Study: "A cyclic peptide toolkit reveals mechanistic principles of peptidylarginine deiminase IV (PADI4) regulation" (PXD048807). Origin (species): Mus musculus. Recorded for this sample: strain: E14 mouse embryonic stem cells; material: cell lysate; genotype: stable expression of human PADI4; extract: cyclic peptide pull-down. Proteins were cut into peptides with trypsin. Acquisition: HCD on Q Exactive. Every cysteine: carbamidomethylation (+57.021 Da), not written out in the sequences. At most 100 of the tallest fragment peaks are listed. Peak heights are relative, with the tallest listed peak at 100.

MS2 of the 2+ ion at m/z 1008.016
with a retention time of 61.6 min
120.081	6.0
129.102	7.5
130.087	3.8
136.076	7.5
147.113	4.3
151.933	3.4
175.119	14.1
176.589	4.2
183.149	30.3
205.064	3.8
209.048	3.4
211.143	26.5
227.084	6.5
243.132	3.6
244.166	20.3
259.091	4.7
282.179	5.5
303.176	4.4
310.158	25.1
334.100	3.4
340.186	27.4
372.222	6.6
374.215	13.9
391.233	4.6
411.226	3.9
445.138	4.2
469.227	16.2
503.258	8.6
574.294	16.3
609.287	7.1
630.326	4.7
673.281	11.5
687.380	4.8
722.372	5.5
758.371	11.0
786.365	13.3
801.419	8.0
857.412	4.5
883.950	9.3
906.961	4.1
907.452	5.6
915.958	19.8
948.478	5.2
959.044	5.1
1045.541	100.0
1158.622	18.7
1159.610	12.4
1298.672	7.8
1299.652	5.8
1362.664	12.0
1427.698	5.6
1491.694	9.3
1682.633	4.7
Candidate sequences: {"IAPLEEGM(ox)LPFNLAEAQR": "99%"}
PTMs: oxidation on M8
Calculated monoisotopic mass: 2014.0194 Da
Matched intensity: 65%
Taxon: Mus musculus
Neutral mass: 2014.017 Da
Annotated peaks: 175.119: y1, 303.176: y2, 374.215: y3, 503.258: y4, 574.294: y5, 687.380: y6, 801.419: y7, 948.478: y8, 1045.541: y9, 1158.622: y10, 1362.664: y12, 915.958: y16^2, 282.179: b3, 857.412: b8, 906.961: y16-H2O^2, 907.452: y16-NH3^2, 183.149: int(PL-CO), 205.064: int(GM(ox)), 211.143: int(PL), 243.132: int(LE), 259.091: int(EE), 340.186: int(PLE), 411.226: int(APLE), 469.227: int(PLEE), 673.281: int(PLEEGM(ox)), 120.081: imm(F)